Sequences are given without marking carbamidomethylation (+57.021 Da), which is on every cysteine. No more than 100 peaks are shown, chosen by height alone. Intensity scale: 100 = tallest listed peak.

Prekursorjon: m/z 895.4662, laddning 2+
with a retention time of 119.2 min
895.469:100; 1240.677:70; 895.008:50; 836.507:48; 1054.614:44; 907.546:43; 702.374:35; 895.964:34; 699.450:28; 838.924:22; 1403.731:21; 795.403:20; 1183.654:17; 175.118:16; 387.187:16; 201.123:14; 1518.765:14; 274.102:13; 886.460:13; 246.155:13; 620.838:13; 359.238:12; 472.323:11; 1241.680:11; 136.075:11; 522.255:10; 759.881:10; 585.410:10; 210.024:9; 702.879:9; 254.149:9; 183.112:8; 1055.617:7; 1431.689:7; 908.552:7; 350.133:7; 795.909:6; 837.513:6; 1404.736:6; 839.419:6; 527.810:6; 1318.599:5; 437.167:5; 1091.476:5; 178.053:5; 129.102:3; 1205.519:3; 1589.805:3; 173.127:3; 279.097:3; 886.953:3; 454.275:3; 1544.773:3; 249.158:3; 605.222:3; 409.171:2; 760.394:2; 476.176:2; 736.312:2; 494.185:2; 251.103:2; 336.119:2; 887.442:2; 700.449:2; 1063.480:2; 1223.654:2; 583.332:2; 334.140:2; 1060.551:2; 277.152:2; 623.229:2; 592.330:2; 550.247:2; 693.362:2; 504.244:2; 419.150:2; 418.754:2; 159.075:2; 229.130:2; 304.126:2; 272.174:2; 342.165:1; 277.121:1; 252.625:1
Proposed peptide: LSADYGEFAHNLLLAR
How sure: almost certain, 99%
Elemental formula: C81H124N22O24; Theoretical neutral mass: 1788.9159 Da; Precursor error: +1.1 ppm; Matched intensity: 74%; Backbone bonds with an ion: 15 of 15
Explained peaks: 136.075 immonium Y; 159.075 int. SA; 173.127 a2; 175.118 y1; 183.112 b2-H2O; 201.123 b2; 229.130 y2-NH3; 246.155 y2; 251.103 int. DY-CO; 254.149 b3-H2O; 274.102 int. SAD; 279.097 int. DY; 334.140 int. GEF; 336.119 int. DYG; 350.133 int. ADY; 359.238 y3; 387.187 b4; 437.167 int. SADY; 454.275 y8²⁺; 472.323 y4; 522.255 a5; 527.810 y9²⁺; 550.247 b5; 583.332 y10-H2O²⁺; 585.410 y5; 592.330 y10²⁺; 620.838 y11²⁺; 693.362 y12-H2O²⁺; 699.450 y6; 700.449 y6 isotope; 702.374 y12²⁺; 702.879 y12²⁺ isotope; 736.312 b7; 759.881 y13²⁺; 795.403 y14²⁺; 795.909 y14²⁺ isotope; 836.507 y7; 837.513 y7 isotope; 838.924 y15²⁺; 839.419 y15²⁺ isotope; 886.460 parent-H2O²⁺; 907.546 y8; 908.552 y8 isotope; 1054.614 y9; 1055.617 y9 isotope; 1063.480 a10; 1091.476 b10; 1183.654 y10; 1205.519 b11; 1223.654 y11-NH3; 1240.677 y11; 1241.680 y11 isotope; 1318.599 b12; 1403.731 y12; 1404.736 y12 isotope; 1431.689 b13; 1518.765 y13; 1544.773 b14; 1589.805 y14

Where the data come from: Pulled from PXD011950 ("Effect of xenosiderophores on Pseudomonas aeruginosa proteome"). The sample comes from Pseudomonas aeruginosa PAO1. Proteolysis was carried out with trypsin. Analysis was carried out on Q Exactive.